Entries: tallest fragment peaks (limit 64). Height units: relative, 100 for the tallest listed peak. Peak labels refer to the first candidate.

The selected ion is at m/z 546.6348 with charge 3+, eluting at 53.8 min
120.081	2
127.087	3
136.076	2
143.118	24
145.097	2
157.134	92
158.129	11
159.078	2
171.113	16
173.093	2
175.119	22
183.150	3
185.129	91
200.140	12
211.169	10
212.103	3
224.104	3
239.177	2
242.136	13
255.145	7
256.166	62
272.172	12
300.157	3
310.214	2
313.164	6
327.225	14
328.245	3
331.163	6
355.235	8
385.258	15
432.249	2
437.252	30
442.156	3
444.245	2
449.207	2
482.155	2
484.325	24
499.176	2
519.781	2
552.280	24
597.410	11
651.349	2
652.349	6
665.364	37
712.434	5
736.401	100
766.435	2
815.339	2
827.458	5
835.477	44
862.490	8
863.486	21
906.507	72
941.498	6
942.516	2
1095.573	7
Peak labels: {"145.097": "a2", "173.093": "b2", "175.119": "y1", "255.145": "y2-NH3", "272.172": "y2", "331.163": "b4", "385.258": "y3", "444.245": "b5", "484.325": "y4", "519.781": "y9++", "597.410": "y5", "712.434": "y6", "827.458": "y7", "941.498": "y8", "1095.573": "y10"}
Possible identities:
1. ATSAIVGPNDDLVIPR (0.90)
Modifications: none | Elemental formula: C71H120N20O24 | Theoretical neutral mass: 1636.8784 Da | Intensity explained: 15% | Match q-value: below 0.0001
Further peaks fit a co-eluting peptide: ALAVALDYVR/2 at m/z 545.82, with b2 185.129, b3 256.166, b4 355.235, y3 437.252, y4 552.280, y5 665.364, y6 736.401, y8 906.507

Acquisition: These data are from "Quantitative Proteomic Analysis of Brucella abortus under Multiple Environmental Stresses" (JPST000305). The specimen is from Brucella abortus. Cells were washed, sonicated in lysis buffer, then proteins were reduced, alkylated and trypsin-digested in solution. Nano-LC C18, 195 min gradient, Q Exactive HF, data-dependent top-15 HCD, label-free quantification with Proteome Discoverer/SEQUEST. The sample: strain: 104-M; material: cells. The digesting enzyme was trypsin.